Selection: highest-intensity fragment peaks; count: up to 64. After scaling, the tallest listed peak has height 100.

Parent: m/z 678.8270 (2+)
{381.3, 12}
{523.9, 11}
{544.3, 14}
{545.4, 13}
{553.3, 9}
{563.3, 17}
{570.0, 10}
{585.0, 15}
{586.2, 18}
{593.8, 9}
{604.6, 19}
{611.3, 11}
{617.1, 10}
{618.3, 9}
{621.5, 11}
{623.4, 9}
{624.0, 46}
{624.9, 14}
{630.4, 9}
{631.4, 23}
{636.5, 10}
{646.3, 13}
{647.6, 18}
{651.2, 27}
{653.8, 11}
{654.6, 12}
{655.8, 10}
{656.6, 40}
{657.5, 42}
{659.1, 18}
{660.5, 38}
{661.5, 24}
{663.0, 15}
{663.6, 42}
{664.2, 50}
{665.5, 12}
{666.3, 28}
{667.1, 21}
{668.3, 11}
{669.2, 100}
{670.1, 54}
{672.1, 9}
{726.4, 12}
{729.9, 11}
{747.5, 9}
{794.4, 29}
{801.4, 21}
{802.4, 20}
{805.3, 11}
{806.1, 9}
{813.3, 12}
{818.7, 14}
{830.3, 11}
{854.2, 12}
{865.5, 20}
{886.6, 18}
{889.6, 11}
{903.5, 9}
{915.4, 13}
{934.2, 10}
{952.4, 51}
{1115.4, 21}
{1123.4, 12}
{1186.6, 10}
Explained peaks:
381.3,y3
544.3,y4
631.4,y5
794.4,y6
865.5,y7
952.4,y8
1115.4,y9
1186.6,y10
593.8,y10++
563.3,b6
726.4,b7
813.3,b8
1123.4,b10
Likeliest peptide: GLAYSAYSYFSK (confidence 99%)
Formula: C65H89N13O19; Calculated mass: 1355.6398 Da; Precursor mass error: -0.2 ppm; Intensity explained: 20%; Cleavages seen: 9 of 11; Stretches of unproven order: G1-L2, S11-K12

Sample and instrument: Species in the dataset: Bathymodiolus thermophilus and Bathymodiolus azoricus. Experimental condition: material: gill tissue. The protein sample was treated with trypsin for digestion. The fragment scans are low resolution (about ±0.5 m/z).